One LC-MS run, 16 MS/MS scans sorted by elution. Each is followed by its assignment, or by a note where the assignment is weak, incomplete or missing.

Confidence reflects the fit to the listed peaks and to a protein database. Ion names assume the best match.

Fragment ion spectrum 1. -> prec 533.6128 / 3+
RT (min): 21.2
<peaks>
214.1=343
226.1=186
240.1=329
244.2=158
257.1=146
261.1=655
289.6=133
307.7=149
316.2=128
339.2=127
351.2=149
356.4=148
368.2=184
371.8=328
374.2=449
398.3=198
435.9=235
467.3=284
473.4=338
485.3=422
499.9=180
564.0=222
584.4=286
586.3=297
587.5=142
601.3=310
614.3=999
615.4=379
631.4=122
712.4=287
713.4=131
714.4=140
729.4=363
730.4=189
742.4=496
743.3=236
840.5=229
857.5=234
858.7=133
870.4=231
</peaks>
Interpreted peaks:
261.1  y2 +NK
374.2  y3 +I
473.4  y4 +V
601.3  y5 +Q
729.4  y6 +Q
857.5  y7 +Q
214.1  b2 +GR
398.3  b4 +PS
485.3  b5 +S
614.3  b6 +E
307.7  b6 2+
742.4  b7 +Q
371.8  b7 2+
870.4  b8 +Q
435.9  b8 2+
499.9  b9 2+ +Q
564.0  b10 2+ +Q
244.2  y2-NH3
712.4  y6-NH3
840.5  y7-NH3
467.3  b5-H2O
586.3  a6
615.4  b6 13C
713.4  y6-NH3 13C
730.4  y6 13C
743.3  b7 13C
Putative IDs:
#1 GRPSSEQQQQVINK: almost certain
PTMs: none

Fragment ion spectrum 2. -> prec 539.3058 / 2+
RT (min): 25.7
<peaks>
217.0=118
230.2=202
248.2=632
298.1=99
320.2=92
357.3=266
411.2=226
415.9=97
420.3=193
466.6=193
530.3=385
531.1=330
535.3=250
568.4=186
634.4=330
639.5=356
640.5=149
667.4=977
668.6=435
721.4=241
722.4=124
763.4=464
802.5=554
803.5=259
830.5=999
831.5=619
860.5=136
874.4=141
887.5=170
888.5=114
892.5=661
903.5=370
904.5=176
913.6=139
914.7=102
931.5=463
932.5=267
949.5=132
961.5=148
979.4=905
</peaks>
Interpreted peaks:
248.2  y2 +TK
411.2  y3 +Y
721.4  y7
357.3  b3 +SIR
568.4  b6 +PGG
667.4  b7 +V
830.5  b8 +Y
415.9  b8 2+
931.5  b9 +T
230.2  y2-H2O
860.5  y8-NH3
913.6  b9-H2O
530.3  precursor-H2O 2+
668.6  b7 13C
722.4  y7 13C
831.5  b8 13C
914.7  b9-H2O 13C
932.5  b9 13C
Putative IDs:
#1 SIRPGGVYTK: almost certain
PTMs: none

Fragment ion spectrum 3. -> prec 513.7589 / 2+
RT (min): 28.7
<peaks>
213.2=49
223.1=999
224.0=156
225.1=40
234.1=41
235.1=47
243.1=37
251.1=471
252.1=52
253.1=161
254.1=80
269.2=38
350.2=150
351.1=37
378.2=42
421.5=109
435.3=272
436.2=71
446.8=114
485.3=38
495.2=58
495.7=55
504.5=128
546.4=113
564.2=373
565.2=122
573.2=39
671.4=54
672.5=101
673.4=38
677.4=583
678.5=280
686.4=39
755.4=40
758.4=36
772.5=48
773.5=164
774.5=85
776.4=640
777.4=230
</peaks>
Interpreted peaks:
378.2  y4
435.3  y5 +G
564.2  y6 +E
677.4  y7 +I
776.4  y8 +V
251.1  b2 +SY
350.2  b3 +V
758.4  y8-H2O
223.1  a2
351.1  b3 13C
436.2  y5 13C
565.2  y6 13C
678.5  y7 13C
777.4  y8 13C
Putative IDs:
#1 SYVIEGGSSK: almost certain
PTMs: none

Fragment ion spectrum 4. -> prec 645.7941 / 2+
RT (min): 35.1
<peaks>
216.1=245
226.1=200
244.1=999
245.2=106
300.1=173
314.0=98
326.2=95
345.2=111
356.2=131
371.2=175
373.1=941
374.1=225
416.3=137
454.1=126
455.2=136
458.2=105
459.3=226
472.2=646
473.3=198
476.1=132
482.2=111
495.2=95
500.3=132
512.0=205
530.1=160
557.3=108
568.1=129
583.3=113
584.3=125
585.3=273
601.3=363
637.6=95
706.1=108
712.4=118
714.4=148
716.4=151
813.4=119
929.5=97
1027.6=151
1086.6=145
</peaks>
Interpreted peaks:
476.1  y6
244.1  b2 +NE
373.1  b3 +E
472.2  b4 +V
585.3  b5 +I
929.5  b9
458.2  y6-H2O
226.1  b2-H2O
356.2  b3-NH3
454.1  b4-H2O
455.2  b4-NH3
216.1  a2
557.3  a5
345.2  a3 or y4-NH3
374.1  b3 13C
473.3  b4 13C
Putative IDs:
#1 NEEVITEGGANAS: almost certain
PTMs: none

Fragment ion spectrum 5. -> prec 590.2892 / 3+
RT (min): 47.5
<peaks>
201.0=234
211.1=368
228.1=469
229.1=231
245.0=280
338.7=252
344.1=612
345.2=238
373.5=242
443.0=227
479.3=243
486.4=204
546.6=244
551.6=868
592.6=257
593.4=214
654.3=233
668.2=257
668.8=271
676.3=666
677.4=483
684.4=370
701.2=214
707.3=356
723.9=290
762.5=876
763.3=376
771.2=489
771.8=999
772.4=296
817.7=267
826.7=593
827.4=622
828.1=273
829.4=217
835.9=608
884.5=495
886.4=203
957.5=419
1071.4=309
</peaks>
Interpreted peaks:
344.1  y3 +HGM
829.4  y7
957.5  y8 +K
479.3  y8 2+
1071.4  y9 +N
707.3  y12 2+ +DLL
771.8  y13 2+ +E
835.9  y14 2+ +Q
228.1  b2 +VQ
211.1  b2-NH3
592.6  b10 2+ or y10 2+
Putative IDs:
#1 VQEDLLNKENELHGM: almost certain
PTMs: none

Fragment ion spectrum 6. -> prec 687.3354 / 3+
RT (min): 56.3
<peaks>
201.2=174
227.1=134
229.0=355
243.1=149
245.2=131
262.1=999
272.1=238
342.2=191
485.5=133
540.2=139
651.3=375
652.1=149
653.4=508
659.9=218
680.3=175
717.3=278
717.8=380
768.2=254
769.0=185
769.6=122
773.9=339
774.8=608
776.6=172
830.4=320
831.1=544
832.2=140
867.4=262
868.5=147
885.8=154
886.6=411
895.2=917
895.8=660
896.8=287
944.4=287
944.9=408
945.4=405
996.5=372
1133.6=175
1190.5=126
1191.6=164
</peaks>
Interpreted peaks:
262.1  y2 +SR
540.2  y4 +YD
653.4  y5 +I
768.2  y6 +D
867.4  y7 +V
996.5  y8 +E
1133.6  y9 +H
1190.5  y10 +G
659.9  y11 2+ +Q
717.3  y12 2+ +D
773.9  y13 2+ +L
830.4  y14 2+ +L
895.2  y15 2+ +E
944.9  y16 2+ +V
272.1  b3 +TAV
201.2  b4 2+ +E
245.2  y2-NH3
868.5  y7 13C
Putative IDs:
#1 TAVELLDQGHEVDIYDSR: almost certain
PTMs: none

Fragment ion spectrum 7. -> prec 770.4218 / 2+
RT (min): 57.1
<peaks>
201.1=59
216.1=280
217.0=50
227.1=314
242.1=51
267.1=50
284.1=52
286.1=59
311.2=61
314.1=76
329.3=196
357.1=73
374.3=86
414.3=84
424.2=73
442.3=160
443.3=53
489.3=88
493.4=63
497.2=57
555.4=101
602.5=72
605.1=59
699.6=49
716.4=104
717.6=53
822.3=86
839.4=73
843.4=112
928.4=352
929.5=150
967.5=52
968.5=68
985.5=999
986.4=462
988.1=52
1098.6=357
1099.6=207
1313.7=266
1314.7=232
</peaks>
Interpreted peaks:
374.3  y3 +NLK
489.3  y4 +D
602.5  y5 +L
716.4  y6 +N
928.4  y8 +PD
985.5  y9 +G
493.4  y9 2+
1098.6  y10 +L
1313.7  y12 +SQ
227.1  b2 +II
314.1  b3 +S
442.3  b4 +Q
555.4  b5 +L
357.1  y3-NH3
967.5  y9-H2O
968.5  y9-NH3
424.2  b4-H2O
286.1  a3
414.3  a4
443.3  b4 13C
717.6  y6 13C
929.5  y8 13C
986.4  y9 13C
1099.6  y10 13C
1314.7  y12 13C
Putative IDs:
#1 IISQLGPDNLDNLK: almost certain
PTMs: none

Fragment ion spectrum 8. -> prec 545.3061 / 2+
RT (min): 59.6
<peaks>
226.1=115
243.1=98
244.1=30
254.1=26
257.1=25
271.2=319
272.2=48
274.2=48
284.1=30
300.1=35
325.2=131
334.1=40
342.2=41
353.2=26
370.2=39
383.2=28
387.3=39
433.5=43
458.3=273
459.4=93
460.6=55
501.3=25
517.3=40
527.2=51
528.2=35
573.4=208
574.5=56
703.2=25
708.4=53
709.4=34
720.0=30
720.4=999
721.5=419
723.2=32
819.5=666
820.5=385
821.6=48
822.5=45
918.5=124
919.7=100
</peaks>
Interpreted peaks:
274.2  y2 +VR
387.3  y3 +I
458.3  y4 +A
573.4  y5 +D
720.4  y6 +F
819.5  y7 +V
918.5  y8 +V
271.2  b3 +GNV
517.3  b5 +VF
257.1  y2-NH3
254.1  b3-NH3
353.2  b4-NH3
243.1  a3
342.2  a4
459.4  y4 13C
574.5  y5 13C
721.5  y6 13C
820.5  y7 13C
Putative IDs:
#1 GNVVFDAIVR: almost certain
PTMs: none

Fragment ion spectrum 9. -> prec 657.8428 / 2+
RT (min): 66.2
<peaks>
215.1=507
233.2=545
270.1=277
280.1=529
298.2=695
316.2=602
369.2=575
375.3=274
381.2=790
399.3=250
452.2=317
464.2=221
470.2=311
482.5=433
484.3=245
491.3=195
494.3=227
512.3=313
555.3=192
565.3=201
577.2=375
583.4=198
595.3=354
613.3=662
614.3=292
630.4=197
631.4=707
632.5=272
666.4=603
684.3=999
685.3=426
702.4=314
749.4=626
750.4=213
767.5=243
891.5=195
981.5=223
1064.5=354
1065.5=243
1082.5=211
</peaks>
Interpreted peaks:
233.2  y2 +LT
631.4  y6
702.4  y7 +A
316.2  b3 +EGE
613.3  b6 +PSI
684.3  b7 +A
981.5  b10 +PSL
1082.5  b11 +T
298.2  b3-H2O
595.3  b6-H2O
1064.5  b11-H2O
614.3  b6 13C
632.5  y6 13C
685.3  b7 13C
1065.5  b11-H2O 13C
Putative IDs:
#1 EGEPSIAPSLTLT: highly likely
PTMs: none

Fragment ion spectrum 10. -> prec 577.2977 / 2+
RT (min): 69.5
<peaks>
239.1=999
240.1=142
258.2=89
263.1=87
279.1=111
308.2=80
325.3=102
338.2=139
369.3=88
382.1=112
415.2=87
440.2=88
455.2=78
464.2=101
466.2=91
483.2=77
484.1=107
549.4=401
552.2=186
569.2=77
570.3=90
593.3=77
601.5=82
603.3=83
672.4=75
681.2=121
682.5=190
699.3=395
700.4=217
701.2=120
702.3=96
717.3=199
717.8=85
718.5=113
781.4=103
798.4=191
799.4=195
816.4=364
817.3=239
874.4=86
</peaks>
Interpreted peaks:
239.1  y2 +GY
338.2  y3 +V
325.3  b3 +NPL
483.2  b5 +GT
570.3  b6 +S
717.3  b7 +F
816.4  b8 +V
308.2  b3-NH3
466.2  b5-NH3
699.3  b7-H2O
798.4  b8-H2O
799.4  b8-NH3
455.2  a5
817.3  b8 13C
Putative IDs:
#1 NPLGTSFVVGY: almost certain
PTMs: none

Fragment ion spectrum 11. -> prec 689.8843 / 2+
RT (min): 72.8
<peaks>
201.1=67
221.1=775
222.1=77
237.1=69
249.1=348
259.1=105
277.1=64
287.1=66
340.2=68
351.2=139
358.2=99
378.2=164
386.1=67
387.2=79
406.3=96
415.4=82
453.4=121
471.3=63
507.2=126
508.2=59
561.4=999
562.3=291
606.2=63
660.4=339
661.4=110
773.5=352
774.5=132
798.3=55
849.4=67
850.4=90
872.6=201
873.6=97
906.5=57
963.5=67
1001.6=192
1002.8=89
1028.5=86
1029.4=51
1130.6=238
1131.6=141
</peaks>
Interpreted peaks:
351.2  y3 +GFK
561.4  y5 +PI
660.4  y6 +V
773.5  y7 +L
387.2  y7 2+
872.6  y8 +V
1001.6  y9 +E
1130.6  y10 +E
249.1  b2 +TF
378.2  b3 +E
507.2  b4 +E
606.2  b5 +V
1028.5  b9
277.1  y2-NH3
221.1  a2
562.3  y5 13C
661.4  y6 13C
774.5  y7 13C
873.6  y8 13C
1002.8  y9 13C
1029.4  b9 13C
1131.6  y10 13C
Putative IDs:
#1 TFEEVLVPIGFK: almost certain
PTMs: none

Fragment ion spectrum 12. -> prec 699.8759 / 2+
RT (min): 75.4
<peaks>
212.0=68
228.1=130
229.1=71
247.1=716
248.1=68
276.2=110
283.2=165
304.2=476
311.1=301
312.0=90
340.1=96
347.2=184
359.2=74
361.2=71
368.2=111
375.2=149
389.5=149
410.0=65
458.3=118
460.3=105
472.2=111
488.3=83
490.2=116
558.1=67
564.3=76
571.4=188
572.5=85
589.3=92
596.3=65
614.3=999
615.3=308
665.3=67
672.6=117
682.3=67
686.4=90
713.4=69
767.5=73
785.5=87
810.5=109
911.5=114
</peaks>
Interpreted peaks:
247.1  y2 +PM
304.2  y3 +G
614.3  y7
713.4  y8 +V
810.5  y9 +P
911.5  y10 +T
228.1  b3 +VAG
375.2  b4 +F
488.3  b5 +I
589.3  b6 +T
686.4  b7 +P
785.5  b8 +V
596.3  y7-H2O
571.4  b6-H2O
767.5  b8-H2O
347.2  a4
460.3  y5 or a5
572.5  b6-H2O 13C
615.3  y7 13C
Putative IDs:
#1 VAGFITPVPGGVGPM: almost certain
PTMs: none

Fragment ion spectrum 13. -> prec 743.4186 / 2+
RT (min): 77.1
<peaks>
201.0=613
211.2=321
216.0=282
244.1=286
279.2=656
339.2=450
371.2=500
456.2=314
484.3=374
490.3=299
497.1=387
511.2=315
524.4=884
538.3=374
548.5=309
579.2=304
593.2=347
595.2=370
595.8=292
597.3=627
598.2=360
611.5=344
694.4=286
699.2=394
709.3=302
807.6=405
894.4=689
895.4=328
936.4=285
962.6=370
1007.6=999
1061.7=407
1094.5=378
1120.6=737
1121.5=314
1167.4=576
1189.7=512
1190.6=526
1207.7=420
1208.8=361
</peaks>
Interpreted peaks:
279.2  y2 +LF
962.6  y9
524.4  b5
894.4  b9
1007.6  b10 +I
1120.6  b11 +I
1207.7  b12 +S
1189.7  b12-H2O
595.8  b12-NH3 2+ or b12-H2O 2+
895.4  b9 13C
1121.5  b11 13C
1208.8  b12 13C
Putative IDs:
#1 GQKPLPGTDIISLF: highly likely
PTMs: none

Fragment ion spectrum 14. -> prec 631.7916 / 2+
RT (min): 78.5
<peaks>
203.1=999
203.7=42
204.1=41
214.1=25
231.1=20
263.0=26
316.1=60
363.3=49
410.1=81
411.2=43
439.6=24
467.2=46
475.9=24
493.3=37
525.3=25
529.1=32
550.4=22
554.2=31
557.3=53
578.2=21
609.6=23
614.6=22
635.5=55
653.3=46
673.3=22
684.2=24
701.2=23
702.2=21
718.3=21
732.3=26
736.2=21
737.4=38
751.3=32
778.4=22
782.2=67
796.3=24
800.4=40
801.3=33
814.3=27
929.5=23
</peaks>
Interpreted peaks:
203.1  y2 +PS
316.1  y3 +L
410.1  b3 +FM(+15.99)D
557.3  b4 +F
701.2  b6 +GS
800.4  b7 +V
782.2  b7-H2O
929.5  b8-H2O
529.1  a4
673.3  a6
Putative IDs:
#1 FM(+15.99)DFGSVFLPS: almost certain
PTMs: oxidation on M2

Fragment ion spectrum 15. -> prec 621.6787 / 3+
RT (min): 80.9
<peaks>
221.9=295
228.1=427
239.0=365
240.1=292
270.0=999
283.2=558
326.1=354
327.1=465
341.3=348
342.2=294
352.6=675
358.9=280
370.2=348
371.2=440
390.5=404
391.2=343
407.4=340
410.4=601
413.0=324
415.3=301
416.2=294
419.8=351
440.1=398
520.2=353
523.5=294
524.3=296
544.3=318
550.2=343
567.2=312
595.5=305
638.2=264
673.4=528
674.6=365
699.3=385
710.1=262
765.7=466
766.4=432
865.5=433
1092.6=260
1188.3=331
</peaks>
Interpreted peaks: no assignments
Putative IDs: unassigned

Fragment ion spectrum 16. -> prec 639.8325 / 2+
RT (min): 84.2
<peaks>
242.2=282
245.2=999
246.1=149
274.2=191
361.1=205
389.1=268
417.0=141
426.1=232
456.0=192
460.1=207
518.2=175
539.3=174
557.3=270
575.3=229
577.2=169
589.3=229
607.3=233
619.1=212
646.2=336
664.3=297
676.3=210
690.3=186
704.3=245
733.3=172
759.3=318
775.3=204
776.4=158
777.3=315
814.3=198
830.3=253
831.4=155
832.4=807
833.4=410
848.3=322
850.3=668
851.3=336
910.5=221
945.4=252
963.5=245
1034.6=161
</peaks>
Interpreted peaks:
245.2  y2 +LL
557.3  y6
274.2  b3 +SVS
460.1  b5 +AD
575.3  b6 +D
850.3  b9 +FAG
963.5  b10 +I
1034.6  b11 +A
539.3  y6-H2O
775.3  b8-H2O
832.4  b9-H2O
945.4  b10-H2O
704.3  b7-H2O or y7
833.4  b9-H2O 13C
851.3  b9 13C
Putative IDs:
#1 SVSADDFAGIALL: almost certain
PTMs: none

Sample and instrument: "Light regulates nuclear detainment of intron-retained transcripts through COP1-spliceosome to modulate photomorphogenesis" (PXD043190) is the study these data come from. The sample derives from Arabidopsis thaliana. Sample conditions: genotype: DCS6 overexpression (YFP tag); treatment: immunoprecipitation bait DCS6 (YFP tag). Peptides were produced with trypsin as the protease. Fragmentation: HCD; instrument: Orbitrap Fusion. Expect fragment mass errors of up to 0.5 m/z.